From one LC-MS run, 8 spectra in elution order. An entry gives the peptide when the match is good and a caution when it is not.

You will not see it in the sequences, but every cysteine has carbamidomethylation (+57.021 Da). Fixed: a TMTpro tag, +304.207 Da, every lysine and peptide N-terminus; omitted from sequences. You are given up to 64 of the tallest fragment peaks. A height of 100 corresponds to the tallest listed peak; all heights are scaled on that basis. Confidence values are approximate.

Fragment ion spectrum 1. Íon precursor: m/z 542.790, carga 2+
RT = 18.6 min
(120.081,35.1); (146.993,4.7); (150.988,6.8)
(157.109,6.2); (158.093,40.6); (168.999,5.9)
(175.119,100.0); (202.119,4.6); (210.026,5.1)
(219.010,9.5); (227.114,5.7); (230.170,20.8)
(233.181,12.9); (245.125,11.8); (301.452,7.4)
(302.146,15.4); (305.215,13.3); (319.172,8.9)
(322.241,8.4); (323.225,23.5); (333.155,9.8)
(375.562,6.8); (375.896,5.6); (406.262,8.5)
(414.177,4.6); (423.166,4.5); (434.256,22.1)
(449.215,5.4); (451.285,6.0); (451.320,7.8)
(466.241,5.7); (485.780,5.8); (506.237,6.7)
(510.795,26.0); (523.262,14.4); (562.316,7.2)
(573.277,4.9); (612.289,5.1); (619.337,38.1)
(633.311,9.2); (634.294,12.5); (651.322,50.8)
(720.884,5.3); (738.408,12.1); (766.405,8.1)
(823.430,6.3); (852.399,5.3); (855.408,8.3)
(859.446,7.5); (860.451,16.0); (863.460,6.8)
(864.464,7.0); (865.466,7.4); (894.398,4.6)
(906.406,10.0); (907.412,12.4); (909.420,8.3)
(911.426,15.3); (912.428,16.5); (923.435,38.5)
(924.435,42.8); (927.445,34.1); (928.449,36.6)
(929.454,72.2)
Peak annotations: imm. F = 120.08 | y(1)-H2O = 157.11 | y(1)-NH3 = 158.09 | y(1) = 175.12 | y(2)-NH3 = 245.13 | y(3)-NH3 = 302.15 | whole tag = 305.22 | y(3) = 319.17 | int. QGF = 333.16 | a(1) = 406.26 | b(1) = 434.26 | y(4)-NH3 = 449.22 | y(4) = 466.24 | y(5)-NH3 = 506.24 | y(5) = 523.26 | b(2) = 562.32 | b(3) = 619.34 | y(6)-H2O = 633.31 | y(6)-NH3 = 634.29 | y(6) = 651.32 | a(4) = 738.41 | b(4) = 766.41 | b(5) = 823.43
Potential peptides: {"EQGFGSR": "firm"}
Modifications: only the fixed ones; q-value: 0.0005; Protein: Nucleoporin NUP188 (Nup188, Q6ZQH8); Organism: Mus musculus

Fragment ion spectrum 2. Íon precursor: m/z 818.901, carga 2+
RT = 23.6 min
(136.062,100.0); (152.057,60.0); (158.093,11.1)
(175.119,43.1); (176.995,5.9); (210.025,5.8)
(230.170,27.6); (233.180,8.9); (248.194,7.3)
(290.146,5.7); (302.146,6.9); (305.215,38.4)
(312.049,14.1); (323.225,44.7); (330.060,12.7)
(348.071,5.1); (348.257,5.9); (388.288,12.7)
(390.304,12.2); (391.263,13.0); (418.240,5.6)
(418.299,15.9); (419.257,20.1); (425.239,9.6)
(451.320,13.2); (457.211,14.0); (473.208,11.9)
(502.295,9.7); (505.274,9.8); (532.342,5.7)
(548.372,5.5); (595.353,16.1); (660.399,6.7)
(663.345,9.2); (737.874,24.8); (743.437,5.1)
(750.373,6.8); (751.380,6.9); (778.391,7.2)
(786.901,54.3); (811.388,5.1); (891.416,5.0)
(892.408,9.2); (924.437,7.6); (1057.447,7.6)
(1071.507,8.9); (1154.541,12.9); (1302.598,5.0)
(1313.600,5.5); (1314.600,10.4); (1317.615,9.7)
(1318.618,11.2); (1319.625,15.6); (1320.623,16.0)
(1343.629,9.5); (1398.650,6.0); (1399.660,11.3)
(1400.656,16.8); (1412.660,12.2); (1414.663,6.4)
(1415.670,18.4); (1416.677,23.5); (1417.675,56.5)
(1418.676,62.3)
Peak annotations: y(1)-NH3 = 158.09 | y(1) = 175.12 | y(3)-NH3 = 302.15 | whole tag = 305.22 | a(1) = 391.26 | y(4) = 418.24 | b(1) = 419.26 | b(2)-CH4SO = 502.30 | y(5) = 505.27 | y(7) = 663.35 | y(8) = 750.37 | prec-CH4SO 2+ = 786.90 | y(10) = 924.44 | y(11) = 1071.51 | y(12)-CH4SO = 1154.54 | b(10) = 1318.62 | b(10) isotope = 1319.63 | b(10) 2nd isotope = 1320.62
Potential peptides: {"NM(ox)FSSSGTSVSGR": "good"}
Modifications: oxidation on M2; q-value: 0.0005; Protein: Nuclear pore complex protein Nup153 (Nup153, E9Q3G8); Organism: Mus musculus

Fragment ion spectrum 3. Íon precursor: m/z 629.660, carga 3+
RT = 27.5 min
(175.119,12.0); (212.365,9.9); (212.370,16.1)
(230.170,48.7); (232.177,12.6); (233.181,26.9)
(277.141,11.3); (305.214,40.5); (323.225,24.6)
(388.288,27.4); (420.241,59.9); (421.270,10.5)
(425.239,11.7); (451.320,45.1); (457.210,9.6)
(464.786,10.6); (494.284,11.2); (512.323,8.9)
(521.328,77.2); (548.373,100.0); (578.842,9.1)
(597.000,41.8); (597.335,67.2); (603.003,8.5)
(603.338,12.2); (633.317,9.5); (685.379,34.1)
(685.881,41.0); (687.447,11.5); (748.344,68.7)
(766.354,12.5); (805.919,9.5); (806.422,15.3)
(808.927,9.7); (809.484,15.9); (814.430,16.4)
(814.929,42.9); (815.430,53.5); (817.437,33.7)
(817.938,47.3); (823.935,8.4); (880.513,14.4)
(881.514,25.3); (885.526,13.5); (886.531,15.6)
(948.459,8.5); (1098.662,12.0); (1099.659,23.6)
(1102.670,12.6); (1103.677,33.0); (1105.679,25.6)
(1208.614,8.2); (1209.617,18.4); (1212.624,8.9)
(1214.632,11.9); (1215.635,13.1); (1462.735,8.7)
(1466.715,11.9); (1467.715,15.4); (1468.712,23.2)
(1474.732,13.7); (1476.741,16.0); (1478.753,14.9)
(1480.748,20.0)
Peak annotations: whole tag = 305.21 | b(1) = 420.24 | y(4) 2+ = 421.27 | y(1) = 451.32 | y(5) 2+ = 464.79 | int. LSHR = 494.28 | y(6)-H2O 2+ = 512.32 | y(6) 2+ = 521.33 | y(2) = 548.37 | y(7) 2+ = 578.84 | prec-H3PO4 3+ = 597.00 | prec-H3PO4 3+ isotope = 597.34 | b(4)-H3PO4 = 633.32 | y(10)-H3PO4 2+ = 685.38 | y(10)-H3PO4 2+ isotope = 685.88 | y(3)-NH3 = 687.45 | b(5)-H3PO4 = 748.34 | b(7)-H3PO4 = 948.46 | y(10) = 1467.72 | y(10) isotope = 1468.71
Potential peptides: {"DSGS(ph)DLSHRPK": "fair", "DS(ph)GSDLSHRPK": "speculative"}
Too few site-determining ions to place the modification firmly.
Protein: Histone acetyltransferase KAT7 (Kat7, Q5SVQ0); Organism: Mus musculus

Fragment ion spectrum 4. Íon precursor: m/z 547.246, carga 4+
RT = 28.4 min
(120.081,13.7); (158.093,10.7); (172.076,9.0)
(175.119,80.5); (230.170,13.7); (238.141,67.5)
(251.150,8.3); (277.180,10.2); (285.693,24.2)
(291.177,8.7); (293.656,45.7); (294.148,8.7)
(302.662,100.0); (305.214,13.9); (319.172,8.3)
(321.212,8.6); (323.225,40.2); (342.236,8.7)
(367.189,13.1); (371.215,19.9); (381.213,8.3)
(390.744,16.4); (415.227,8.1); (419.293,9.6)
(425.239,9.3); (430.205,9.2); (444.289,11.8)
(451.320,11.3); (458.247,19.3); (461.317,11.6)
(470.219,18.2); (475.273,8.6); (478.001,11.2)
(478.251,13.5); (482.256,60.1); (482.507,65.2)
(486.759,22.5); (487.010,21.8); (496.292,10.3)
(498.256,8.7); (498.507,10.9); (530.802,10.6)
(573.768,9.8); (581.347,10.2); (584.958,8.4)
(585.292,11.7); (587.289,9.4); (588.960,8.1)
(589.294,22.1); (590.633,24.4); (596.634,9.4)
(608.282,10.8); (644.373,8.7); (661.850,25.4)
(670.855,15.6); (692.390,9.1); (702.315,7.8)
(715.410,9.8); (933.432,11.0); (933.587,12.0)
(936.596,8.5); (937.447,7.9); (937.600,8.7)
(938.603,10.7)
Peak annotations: imm. F = 120.08 | y(1)-NH3 = 158.09 | y(1) = 175.12 | y(4) 2+ = 238.14 | b(2)-NH3 2+ = 291.18 | y(5)-H2O 2+ = 293.66 | y(5)-NH3 2+ = 294.15 | y(5) 2+ = 302.66 | whole tag = 305.21 | y(3)-NH3 = 371.22 | b(4)-H3PO4 2+ = 390.74 | int. ESGR = 430.21 | y(4)-NH3 = 458.25 | b(1) = 461.32 | y(4) = 475.27 | b(2)-NH3 = 581.35 | y(5)-NH3 = 587.29 | y(6)-NH3 = 702.32
Potential peptides: {"RHLS(ph)M(ox)QS(ph)FDESGRR": "good"}
Modifications: phosphorylation on S4, oxidation on M5 and phosphorylation on S7; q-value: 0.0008; Protein: Ninein (Nin, Q61043); Organism: Mus musculus

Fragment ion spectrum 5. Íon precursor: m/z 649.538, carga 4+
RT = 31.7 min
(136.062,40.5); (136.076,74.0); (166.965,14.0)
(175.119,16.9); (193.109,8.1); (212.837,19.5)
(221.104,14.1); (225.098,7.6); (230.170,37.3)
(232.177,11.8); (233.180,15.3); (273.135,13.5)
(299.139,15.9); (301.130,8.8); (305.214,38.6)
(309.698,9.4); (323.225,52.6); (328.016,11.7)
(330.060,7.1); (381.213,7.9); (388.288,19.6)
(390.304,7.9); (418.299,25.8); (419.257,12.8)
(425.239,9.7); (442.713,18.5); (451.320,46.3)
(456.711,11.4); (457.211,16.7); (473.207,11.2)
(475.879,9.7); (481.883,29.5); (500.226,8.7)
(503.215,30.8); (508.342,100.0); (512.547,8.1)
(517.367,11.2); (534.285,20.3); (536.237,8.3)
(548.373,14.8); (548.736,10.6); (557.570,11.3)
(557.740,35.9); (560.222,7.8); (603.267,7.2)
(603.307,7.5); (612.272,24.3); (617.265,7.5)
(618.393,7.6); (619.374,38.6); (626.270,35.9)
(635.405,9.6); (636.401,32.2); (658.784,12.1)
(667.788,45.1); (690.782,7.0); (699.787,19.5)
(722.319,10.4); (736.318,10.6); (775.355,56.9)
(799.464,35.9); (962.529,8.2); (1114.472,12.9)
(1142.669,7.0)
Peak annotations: imm. Y = 136.08 | int. HS = 225.10 | int. HY-CO = 273.14 | int. HY = 301.13 | whole tag = 305.21 | b(1) = 419.26 | y(1) = 451.32 | b(6)-H3PO4 2+ = 456.71 | b(7)-H3PO4 2+ = 500.23 | y(2) = 508.34 | b(2) = 534.29 | b(8)-H3PO4 2+ = 557.74 | b(3)-H3PO4 = 603.31 | y(3)-H2O = 618.39 | y(3)-NH3 = 619.37 | b(9)-H3PO4 2+ = 626.27 | y(3) = 636.40 | b(10)-H3PO4 2+ = 699.79 | b(5)-H3PO4 = 775.36 | y(4) = 799.46 | y(5) = 962.53 | b(8)-H3PO4 = 1114.47
Potential peptides: {"NDS(ph)GDHSDHM(ox)HYYQGK": "firm"}
Modifications: phosphorylation on S3 and oxidation on M10; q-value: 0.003; Protein: RNA binding motif protein 6 (Rbm6, S4R1W5); Organism: Mus musculus

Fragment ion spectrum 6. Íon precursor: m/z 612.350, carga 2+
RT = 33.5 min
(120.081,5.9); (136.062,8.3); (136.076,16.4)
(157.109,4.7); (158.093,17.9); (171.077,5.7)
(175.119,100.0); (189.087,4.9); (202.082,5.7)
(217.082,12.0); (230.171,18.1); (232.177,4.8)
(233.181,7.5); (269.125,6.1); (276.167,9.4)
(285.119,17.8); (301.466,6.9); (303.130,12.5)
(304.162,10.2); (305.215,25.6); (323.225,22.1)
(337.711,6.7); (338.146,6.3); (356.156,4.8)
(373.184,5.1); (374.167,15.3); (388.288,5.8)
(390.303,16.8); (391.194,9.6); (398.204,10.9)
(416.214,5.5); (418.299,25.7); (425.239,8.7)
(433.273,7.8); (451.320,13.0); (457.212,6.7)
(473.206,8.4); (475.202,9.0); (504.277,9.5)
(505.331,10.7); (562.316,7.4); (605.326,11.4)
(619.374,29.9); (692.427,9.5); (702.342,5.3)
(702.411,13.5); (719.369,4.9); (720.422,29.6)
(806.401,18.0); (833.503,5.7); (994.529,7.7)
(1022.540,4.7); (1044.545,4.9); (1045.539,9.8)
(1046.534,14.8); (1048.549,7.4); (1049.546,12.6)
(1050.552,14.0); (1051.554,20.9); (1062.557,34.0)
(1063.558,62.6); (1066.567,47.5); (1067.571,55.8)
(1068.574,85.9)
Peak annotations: y(1)-H2O = 157.11 | y(1)-NH3 = 158.09 | y(1) = 175.12 | int. SNT-H2O = 285.12 | int. SNT = 303.13 | y(2) = 304.16 | whole tag = 305.22 | y(3)-H2O = 373.18 | y(3)-NH3 = 374.17 | a(1) = 390.30 | y(3) = 391.19 | int. SNTI = 416.21 | b(1) = 418.30 | y(4) = 504.28 | b(2) = 505.33 | y(5) = 605.33 | b(3) = 619.37 | a(4) = 692.43 | y(6)-NH3 = 702.34 | b(4)-H2O = 702.41 | y(6) = 719.37 | b(4) = 720.42 | y(7) = 806.40 | b(5) = 833.50
Potential peptides: {"ISNTISER": "firm"}
Modifications: only the fixed ones; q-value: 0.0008; Protein: Polyunsaturated fatty acid 5-lipoxygenase (Alox5, P48999); Organism: Mus musculus

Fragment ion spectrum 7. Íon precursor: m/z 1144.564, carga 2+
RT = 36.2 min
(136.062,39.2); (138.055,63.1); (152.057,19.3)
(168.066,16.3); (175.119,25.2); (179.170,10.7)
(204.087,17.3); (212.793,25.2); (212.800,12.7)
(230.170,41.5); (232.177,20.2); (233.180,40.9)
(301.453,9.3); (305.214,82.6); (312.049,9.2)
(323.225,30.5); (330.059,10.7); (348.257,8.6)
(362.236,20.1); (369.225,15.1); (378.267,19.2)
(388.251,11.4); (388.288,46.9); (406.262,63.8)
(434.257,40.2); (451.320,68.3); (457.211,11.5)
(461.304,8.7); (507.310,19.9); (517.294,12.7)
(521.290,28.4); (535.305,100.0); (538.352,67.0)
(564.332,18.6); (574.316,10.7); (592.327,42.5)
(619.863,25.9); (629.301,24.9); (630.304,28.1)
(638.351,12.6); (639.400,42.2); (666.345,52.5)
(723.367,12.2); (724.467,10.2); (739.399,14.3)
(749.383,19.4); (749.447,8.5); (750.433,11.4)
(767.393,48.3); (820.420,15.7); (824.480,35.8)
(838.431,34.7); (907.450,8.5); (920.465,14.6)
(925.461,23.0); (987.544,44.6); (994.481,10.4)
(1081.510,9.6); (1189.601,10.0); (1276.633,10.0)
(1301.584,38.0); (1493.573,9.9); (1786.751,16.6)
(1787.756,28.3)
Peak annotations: whole tag = 305.21 | a(1) = 378.27 | b(1) = 406.26 | y(1) = 451.32 | a(2) = 507.31 | b(2)-H2O = 517.29 | b(2) = 535.31 | y(2) = 538.35 | y(9)-NH3 2+ = 630.30 | a(3) = 638.35 | y(3) = 639.40 | b(3) = 666.35 | a(4) = 739.40 | b(4)-H2O = 749.38 | y(4)-H2O = 749.45 | y(4)-NH3 = 750.43 | b(4) = 767.39 | b(5)-H2O = 820.42 | y(5) = 824.48 | b(5) = 838.43 | b(6)-H2O = 907.45 | b(6) = 925.46 | y(6) = 987.54 | b(7)-H2O = 994.48 | b(8)-H2O = 1081.51 | y(8) = 1189.60 | y(9) = 1276.63 | b(10) = 1301.58
Potential peptides: {"TEMTASSSSDYGQTSK": "firm"}
Modifications: only the fixed ones; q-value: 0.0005; Protein: Transcriptional regulator ERG (Erg, P81270); Organism: Mus musculus

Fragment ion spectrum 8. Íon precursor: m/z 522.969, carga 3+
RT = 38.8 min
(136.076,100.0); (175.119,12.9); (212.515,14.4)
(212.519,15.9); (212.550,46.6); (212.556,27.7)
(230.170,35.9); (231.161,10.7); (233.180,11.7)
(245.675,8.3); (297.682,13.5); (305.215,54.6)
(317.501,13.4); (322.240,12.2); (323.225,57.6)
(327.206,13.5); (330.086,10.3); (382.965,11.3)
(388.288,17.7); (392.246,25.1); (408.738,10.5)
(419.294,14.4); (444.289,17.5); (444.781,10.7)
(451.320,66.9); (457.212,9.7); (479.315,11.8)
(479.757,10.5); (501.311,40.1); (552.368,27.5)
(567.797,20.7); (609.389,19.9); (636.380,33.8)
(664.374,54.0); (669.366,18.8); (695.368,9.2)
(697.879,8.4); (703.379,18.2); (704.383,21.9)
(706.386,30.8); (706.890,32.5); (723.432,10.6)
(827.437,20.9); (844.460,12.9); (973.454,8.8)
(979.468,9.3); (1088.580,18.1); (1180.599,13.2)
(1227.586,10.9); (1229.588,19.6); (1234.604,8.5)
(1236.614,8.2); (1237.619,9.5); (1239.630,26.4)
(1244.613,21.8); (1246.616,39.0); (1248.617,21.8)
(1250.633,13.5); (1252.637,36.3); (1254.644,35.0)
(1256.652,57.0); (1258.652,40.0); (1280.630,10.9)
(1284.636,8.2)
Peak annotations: imm. Y = 136.08 | b(1) 2+ = 231.16 | whole tag = 305.22 | y(1) = 451.32 | b(5) 2+ = 479.76 | b(2)-NH3 = 501.31 | y(2) = 552.37 | y(3) = 609.39 | b(3)-NH3 = 664.37 | y(4) = 723.43 | b(4)-NH3 = 827.44 | b(4) = 844.46
Potential peptides: {"RGYYNGTK": "firm"}
Modifications: only the fixed ones; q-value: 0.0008; Protein: Peptidyl-prolyl cis-trans isomerase-like 1 (Ppil1, Q9D0W5); Organism: Mus musculus

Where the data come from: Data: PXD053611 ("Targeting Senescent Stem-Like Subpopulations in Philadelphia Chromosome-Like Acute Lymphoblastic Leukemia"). The origin of the sample is Mus musculus. The peptides come from proteins digested with trypsin. Fragmentation was carried out by HCD, with Q Exactive HF as the instrument.